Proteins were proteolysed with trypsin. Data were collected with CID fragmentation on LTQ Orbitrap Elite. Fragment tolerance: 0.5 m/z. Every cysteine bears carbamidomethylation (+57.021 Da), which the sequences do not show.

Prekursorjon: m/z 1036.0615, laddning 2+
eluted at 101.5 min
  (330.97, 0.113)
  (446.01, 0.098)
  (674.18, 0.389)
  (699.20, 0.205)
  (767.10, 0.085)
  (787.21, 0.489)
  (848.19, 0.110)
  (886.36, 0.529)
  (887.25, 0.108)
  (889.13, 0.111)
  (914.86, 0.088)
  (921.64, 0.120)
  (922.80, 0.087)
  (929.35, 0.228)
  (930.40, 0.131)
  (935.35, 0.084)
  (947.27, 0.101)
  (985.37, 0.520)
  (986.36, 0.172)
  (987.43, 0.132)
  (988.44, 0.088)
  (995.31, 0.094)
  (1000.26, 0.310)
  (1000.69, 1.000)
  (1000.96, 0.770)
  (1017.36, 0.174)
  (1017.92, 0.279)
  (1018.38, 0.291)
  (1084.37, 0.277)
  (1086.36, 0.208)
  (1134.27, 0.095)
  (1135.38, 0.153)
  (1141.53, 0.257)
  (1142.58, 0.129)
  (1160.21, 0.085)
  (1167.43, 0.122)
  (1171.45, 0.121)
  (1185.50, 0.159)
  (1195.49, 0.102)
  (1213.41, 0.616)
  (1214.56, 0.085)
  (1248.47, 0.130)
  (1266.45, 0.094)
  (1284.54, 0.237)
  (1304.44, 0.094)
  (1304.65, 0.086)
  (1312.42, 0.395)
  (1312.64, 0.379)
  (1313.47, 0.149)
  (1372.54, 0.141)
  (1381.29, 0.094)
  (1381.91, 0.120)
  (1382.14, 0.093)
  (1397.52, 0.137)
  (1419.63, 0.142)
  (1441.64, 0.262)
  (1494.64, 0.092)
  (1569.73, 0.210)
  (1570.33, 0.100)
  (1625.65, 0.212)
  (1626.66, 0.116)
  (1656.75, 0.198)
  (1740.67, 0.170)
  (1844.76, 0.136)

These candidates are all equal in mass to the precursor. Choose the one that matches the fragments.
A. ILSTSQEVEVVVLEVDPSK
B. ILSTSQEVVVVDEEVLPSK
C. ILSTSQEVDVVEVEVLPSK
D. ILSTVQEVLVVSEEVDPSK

A = ILSTSQEVEVVVLEVDPSK. Tally of matched b and y ions: 21 for A, 9 for B, 10 for C and 9 for D.

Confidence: firm
Peak labels: 330.97 = y3, 446.01 = y4, 674.18 = y6, 787.21 = y7, 886.36 = y8, 887.25 = y8 isotope, 985.37 = y9, 986.36 = y9 isotope, 1084.37 = y10, 1086.36 = b10, 1167.43 = b11-H2O, 1185.50 = b11, 1195.49 = y11-H2O, 1213.41 = y11, 1214.56 = y11 isotope, 1266.45 = b12-H2O, 1284.54 = b12, 1312.42 = y12, 1397.52 = b13, 1441.64 = y13, 1569.73 = y14, 1625.65 = b15, 1626.66 = b15 isotope, 1656.75 = y15, 1740.67 = b16, 1844.76 = y17